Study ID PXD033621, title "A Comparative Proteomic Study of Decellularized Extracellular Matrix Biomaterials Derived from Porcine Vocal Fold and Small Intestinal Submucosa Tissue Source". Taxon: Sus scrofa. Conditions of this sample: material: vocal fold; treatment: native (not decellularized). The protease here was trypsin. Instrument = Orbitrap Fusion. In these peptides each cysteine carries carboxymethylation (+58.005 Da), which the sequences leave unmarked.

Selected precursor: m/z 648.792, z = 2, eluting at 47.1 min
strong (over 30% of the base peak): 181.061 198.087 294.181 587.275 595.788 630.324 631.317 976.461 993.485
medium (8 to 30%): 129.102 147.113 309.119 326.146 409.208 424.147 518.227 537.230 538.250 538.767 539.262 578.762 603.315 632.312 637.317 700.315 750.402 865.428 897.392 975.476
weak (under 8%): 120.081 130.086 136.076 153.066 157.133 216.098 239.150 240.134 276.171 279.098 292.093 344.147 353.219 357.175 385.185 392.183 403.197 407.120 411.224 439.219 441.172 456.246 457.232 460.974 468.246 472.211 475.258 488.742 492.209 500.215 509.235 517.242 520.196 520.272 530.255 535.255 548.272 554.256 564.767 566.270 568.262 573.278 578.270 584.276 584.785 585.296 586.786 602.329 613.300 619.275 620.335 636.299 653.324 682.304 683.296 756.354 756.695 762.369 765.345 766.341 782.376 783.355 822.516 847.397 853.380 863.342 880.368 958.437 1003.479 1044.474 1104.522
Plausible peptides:
1. LKDCPSGEDFK	almost certain, 98%
Mods: only the fixed ones
Calculated mass: 1295.5704 Da
Explained intensity: 17%
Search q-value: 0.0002
Measured neutral mass: 1295.569 Da
Order taken from the database: L1-C4, S6-G7
Peak identities:
- 294.181: y2
- 538.250: y4
- 147.113: y1
- 129.102: y1-H2O
- 409.208: y3
- 518.227: b4
- 120.081: F immonium
- 276.171: y2-H2O
- 130.086: y1-NH3
- 392.183: y3-NH3
- 682.304: y6
- 500.215: b4-H2O